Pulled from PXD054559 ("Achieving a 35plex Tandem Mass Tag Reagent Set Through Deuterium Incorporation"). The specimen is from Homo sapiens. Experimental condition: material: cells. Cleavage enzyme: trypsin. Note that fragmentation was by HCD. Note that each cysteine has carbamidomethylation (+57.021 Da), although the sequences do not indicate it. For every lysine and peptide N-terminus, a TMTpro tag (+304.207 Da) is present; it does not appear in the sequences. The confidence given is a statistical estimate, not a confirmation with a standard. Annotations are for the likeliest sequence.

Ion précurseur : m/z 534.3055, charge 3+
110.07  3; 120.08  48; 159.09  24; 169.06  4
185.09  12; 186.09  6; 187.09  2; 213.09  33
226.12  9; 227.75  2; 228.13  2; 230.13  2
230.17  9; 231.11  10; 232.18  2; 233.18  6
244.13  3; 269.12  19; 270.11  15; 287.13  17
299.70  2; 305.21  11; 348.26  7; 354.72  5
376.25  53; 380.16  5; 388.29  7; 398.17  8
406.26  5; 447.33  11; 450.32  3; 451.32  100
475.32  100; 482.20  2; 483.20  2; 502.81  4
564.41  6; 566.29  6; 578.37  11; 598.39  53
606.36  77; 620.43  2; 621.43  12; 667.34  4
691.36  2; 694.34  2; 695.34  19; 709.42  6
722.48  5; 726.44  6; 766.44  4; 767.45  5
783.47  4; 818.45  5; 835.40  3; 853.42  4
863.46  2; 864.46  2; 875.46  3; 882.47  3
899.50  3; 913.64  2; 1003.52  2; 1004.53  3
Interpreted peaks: 451.32 y1; 598.39 y2; 299.70 y2(2+); 726.44 y3; 783.47 y4; 376.25 b1; 475.32 b2; 606.36 b3; 818.45 b5; 875.46 b6; 1003.52 b7; 709.42 y3-17; 766.44 y4-17; 348.26 a1; 447.33 a2; 578.37 a3; 185.09 int PD-28; 186.09 int GQ; 213.09 int PD; 270.11 int PDG; 398.17 int PDGQ; 120.08 imm F; 305.21 whole tag
Possible peptides: {"AVMPDGQFK": "99%"}
Modified residues: only the fixed ones; Theoretical neutral mass: 1599.8940 Da; Matched intensity: 72%; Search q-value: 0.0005; Protein: Peroxiredoxin-1 (PRDX1, Q06830); Residues: 19-27; Precursor neutral mass: 1599.895 Da; Specificity: one end was not made by the enzyme; Stretches of unproven order: P4-D5